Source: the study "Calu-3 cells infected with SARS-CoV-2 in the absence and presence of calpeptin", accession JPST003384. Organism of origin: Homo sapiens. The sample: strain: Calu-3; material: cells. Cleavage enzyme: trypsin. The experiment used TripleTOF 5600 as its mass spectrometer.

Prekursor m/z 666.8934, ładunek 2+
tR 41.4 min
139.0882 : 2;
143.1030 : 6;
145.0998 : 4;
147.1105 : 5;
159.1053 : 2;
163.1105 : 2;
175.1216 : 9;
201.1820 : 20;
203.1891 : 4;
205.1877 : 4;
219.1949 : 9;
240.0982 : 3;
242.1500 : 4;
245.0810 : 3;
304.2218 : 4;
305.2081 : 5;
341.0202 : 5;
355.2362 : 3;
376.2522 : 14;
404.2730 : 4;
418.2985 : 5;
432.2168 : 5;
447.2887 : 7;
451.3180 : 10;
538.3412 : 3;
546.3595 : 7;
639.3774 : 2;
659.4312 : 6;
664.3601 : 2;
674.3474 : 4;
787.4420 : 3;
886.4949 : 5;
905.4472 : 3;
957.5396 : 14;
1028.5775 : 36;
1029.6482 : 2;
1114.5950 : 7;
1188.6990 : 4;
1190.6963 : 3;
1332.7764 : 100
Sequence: [iTRAQ8plex]-AAVLLEQER (99%)
Chemical formula: C51[13C]7H101N16[15N]O18 | Theoretical neutral mass: 1331.7716 Da | Mass error: +0.5 ppm | Matched intensity: 51% | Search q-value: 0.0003 | Observed mass: 1331.772 Da | Order not shown by the fragments: L5-E6, Q7-E8
Labelled peaks:
- 1332.7764: precursor
- 376.2522: b1
- 957.5396: y8
- 175.1216: y1
- 447.2887: b2
- 546.3595: b3
- 659.4312: b4
- 432.2168: y3
- 886.4949: y7
- 674.3474: y5
- 787.4420: y6